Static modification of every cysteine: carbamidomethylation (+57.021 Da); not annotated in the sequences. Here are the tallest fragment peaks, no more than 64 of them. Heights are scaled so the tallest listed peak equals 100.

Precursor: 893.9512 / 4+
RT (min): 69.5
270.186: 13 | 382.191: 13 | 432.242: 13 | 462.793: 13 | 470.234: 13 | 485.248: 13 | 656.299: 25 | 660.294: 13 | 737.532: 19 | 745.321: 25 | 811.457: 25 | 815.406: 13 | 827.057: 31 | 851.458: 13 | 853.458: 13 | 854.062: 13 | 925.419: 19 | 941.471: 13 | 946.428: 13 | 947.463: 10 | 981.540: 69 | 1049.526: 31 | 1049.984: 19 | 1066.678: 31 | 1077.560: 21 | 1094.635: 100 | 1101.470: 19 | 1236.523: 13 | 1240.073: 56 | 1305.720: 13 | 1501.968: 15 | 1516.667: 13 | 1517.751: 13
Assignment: RILAQDNLGLPNGLTFDAFSSQLCWVDAGTHR
How sure: highly likely, 90%
Competing matches: none
Mods: only the fixed ones
Monoisotopic mass: 3571.7630 Da
Share of listed intensity explained: 54%
Backbone bonds with an ion: 9 of 31
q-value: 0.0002
Precursor neutral mass: 3571.776 Da
Order not shown by the fragments: R1-N7, L8-G9, P11-N12, G13-F16, D17-F19, S20-L23, W25-V26, D27-R32
Interpreted peaks: y6 at 656.30, b7 at 811.46, y22³⁺ at 827.06, b16-H2O²⁺ at 853.46, y16²⁺ at 925.42, y8 at 941.47, b9 at 981.54, b10 at 1094.64, y9 at 1101.47, y22²⁺ at 1240.07, b12 at 1305.72, y13 at 1516.67

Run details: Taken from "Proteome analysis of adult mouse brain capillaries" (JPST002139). Organism of origin: Mus musculus. Recorded for this sample: time: adult. Enzyme: trypsin. MS/MS acquired on TripleTOF 5600.